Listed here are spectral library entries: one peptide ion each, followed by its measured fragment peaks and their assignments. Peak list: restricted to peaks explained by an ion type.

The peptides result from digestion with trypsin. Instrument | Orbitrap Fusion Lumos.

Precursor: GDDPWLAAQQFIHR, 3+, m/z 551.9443
173.056 : 19 (b2)
175.119 : 44 (y1)
312.179 : 20 (y2)
425.262 : 11 (y3)
572.333 : 31 (y4)
700.387 : 28 (y5)
828.449 : 16 (y6)
899.485 : 41 (y7)
970.527 : 100 (y8)
1083.606 : 69 (y9)
1269.680 : 27 (y10)
1366.730 : 36 (y11)
P(correct): 0.99

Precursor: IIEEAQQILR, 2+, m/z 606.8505
175.119 : 6 (y1)
199.180 : 29 (a2)
215.139 : 2 (internal IE-CO)
227.175 : 9 (b2)
231.097 : 1 (internal EE-CO)
243.134 : 3 (internal IE)
259.093 : 1 (internal EE)
288.203 : 3 (y2)
328.162 : 2 (internal AQQ)
356.218 : 2 (b3)
372.176 : 1 (internal IEE)
401.287 : 3 (y3)
529.346 : 6 (y4)
640.378 : 2 (y5-NH3)
657.402 : 9 (y5)
728.442 : 21 (y6)
839.472 : 2 (y7-H2O)
857.482 : 26 (y7)
968.517 : 6 (y8-H2O)
969.507 : 5 (y8-NH3)
986.531 : 100 (y8)
1099.612 : 13 (y9)
P(correct): 0.99